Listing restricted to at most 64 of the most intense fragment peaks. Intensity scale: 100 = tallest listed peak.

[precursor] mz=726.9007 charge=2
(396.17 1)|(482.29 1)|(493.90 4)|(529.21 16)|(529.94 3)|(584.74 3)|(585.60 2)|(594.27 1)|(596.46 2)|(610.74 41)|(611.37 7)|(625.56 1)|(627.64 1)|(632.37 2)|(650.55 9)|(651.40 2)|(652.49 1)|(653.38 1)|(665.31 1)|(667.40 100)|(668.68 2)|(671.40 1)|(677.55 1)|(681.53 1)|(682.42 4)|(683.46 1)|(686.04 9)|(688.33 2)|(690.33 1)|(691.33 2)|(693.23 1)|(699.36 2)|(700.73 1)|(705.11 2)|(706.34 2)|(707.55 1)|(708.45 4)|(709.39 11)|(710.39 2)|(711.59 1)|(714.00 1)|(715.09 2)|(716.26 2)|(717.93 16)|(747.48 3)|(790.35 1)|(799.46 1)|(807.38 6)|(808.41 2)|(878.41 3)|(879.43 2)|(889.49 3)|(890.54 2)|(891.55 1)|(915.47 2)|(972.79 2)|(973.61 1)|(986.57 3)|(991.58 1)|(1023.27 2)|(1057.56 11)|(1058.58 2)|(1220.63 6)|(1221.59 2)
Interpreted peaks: y7 = 706.34, b4 = 632.37, b5 +D = 747.48, b8 +PAA = 986.57, b9 +A = 1057.56, b10 +Y = 1220.63, p-H2O^2 = 717.93, b10 isotope = 1221.59
Putative IDs:
  [TMT6plex]-FLAADPAAAYIT 90%
Mass error: +0.4 ppm; Matched intensity: 13%; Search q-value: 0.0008; Protein's organism: Synechococcus elongatus; Stretches of unproven order: F1-A4, P6-A8, I11-T12

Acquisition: Material from Synechococcus elongatus PCC 7942 = FACHB-805 was analysed. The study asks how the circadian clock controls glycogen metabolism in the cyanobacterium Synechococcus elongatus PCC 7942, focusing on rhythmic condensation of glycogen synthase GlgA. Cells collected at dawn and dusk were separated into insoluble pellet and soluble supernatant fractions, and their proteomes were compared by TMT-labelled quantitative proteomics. The protease used was trypsin. The peptide ions were fragmented by CID; the mass spectrometer was Orbitrap Fusion Lumos. Fragment masses are of low resolution, good to about 0.5 m/z.